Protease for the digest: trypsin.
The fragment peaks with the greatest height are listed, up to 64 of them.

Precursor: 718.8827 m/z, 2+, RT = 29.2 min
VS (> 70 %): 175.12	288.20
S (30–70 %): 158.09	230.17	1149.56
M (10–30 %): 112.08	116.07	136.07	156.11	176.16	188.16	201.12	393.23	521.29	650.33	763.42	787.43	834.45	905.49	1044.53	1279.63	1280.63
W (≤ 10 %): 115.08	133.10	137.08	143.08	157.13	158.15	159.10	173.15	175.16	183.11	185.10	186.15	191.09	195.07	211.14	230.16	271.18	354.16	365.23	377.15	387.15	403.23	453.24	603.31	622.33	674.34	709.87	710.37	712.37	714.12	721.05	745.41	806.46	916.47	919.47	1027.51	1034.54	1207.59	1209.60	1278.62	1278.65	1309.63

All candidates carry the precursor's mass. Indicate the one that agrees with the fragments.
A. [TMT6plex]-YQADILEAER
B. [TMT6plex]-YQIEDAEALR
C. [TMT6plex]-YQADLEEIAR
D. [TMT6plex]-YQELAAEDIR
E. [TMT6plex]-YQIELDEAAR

Choice D ([TMT6plex]-YQELAAEDIR). Compare the matched b and y ions: 5 for A, 9 for B, 5 for C, 16 for D and 7 for E.

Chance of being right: 0.99
Ion assignments: imm(Y) = 136.07; y1-NH3 = 158.09; y1 = 175.12; whole tag = 230.17; y2-NH3 = 271.18; y2 = 288.20; a1 = 365.23; int. AAED = 387.15; b1 = 393.23; y3 = 403.23; b2 = 521.29; y5 = 603.31; a3 = 622.33; b3 = 650.33; y6 = 674.34; p-H2O²⁺ = 709.87; p-NH3²⁺ = 710.37; b4-H2O = 745.41; b4 = 763.42; y7 = 787.43; a5 = 806.46; b5 = 834.45; b6 = 905.49; y8 = 916.47; y9-NH3 = 1027.51; b7 = 1034.54; y9 = 1044.53; b8 = 1149.56